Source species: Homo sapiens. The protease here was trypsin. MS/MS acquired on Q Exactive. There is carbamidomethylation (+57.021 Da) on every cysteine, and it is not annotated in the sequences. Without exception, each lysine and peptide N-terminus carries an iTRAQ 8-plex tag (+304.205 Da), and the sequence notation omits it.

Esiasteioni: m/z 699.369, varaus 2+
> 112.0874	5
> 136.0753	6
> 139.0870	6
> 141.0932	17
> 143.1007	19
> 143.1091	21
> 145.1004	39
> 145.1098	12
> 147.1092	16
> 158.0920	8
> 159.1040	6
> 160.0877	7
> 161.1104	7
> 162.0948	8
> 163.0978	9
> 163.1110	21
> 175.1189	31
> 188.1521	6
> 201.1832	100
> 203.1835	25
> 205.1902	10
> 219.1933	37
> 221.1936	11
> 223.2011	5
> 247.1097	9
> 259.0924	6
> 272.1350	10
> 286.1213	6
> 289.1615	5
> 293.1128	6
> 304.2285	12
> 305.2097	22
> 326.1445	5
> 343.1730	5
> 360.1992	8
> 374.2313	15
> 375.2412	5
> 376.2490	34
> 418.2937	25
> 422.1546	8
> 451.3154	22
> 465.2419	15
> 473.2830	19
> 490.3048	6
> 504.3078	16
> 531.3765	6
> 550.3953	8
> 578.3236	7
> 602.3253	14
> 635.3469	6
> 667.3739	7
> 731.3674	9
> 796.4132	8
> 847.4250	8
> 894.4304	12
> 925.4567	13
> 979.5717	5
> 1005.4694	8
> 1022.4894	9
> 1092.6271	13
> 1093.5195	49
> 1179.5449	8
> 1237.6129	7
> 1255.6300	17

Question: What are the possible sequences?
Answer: AQYEEIANR
Confidence: 99%
Not ruled out: none in contention

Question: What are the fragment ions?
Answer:
112.0874 → immonium R-17
136.0753 → immonium Y
158.0920 → y1-17
175.1189 → y1
272.1350 → y2-17
289.1615 → y2
305.2097 → intact tag
343.1730 → y3-17
360.1992 → y3
376.2490 → b1
422.1546 → int(YEE)
473.2830 → y4
504.3078 → b2
602.3253 → y5
667.3739 → b3
731.3674 → y6
796.4132 → b4
894.4304 → y7
925.4567 → b5
1005.4694 → y8-17
1022.4894 → y8

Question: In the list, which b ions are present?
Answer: b1, b2, b3, b4 and b5.

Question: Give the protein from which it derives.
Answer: Keratin, type II cytoskeletal 5 (KRT5, P13647), residues 344 to 352.

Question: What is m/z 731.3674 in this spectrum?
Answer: Ion y6 is the peak at m/z 731.3674: the last 6 residues (EEIANR), charge 1+.